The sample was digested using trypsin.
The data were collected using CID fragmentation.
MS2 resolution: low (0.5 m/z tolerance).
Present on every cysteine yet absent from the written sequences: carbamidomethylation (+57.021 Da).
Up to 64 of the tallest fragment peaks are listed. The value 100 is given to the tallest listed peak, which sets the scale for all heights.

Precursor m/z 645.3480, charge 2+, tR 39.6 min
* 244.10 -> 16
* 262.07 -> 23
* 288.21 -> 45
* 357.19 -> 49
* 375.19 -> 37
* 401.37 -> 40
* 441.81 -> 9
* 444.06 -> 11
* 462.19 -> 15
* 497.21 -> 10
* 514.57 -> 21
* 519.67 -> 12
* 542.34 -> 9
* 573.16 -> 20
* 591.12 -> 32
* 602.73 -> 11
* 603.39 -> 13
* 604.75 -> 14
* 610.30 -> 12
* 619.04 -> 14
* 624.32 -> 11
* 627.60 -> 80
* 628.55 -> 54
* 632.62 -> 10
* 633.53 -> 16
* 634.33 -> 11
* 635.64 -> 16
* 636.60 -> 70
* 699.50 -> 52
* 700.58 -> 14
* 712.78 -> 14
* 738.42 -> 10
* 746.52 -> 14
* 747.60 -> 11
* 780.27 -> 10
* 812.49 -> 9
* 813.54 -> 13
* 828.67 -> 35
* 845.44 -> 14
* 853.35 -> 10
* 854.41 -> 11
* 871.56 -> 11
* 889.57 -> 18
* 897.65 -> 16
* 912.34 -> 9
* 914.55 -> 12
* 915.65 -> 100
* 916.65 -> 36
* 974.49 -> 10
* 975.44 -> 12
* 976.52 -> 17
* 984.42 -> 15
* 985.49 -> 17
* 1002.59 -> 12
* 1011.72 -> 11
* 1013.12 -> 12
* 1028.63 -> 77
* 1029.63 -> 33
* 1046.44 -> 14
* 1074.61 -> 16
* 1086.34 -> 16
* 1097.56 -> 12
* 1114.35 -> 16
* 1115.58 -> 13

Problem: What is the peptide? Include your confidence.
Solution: {"CTLSEANLILR": "confident"}

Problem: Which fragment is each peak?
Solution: y2 (288.21), y3 (401.37), y4 (514.57), y6 (699.50), y7 (828.67), y8 (915.65), y9 (1028.63), b2 (262.07), b3 (375.19), b4 (462.19), b5 (591.12), b8 (889.57), b9 (1002.59), b2-H2O (244.10), b3-H2O (357.19), b9-NH3 (985.49), b10-H2O (1097.56), p-H2O++ (636.60), y6 isotope (700.58), y8 isotope (916.65), y9 isotope (1029.63)

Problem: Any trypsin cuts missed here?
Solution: No.

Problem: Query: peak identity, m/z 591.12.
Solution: m/z 591.12 is due to b5, that is, the first 5 residues (CTLSE), charge 1+.

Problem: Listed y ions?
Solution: y2, y3, y4, y6, y7, y8 and y9.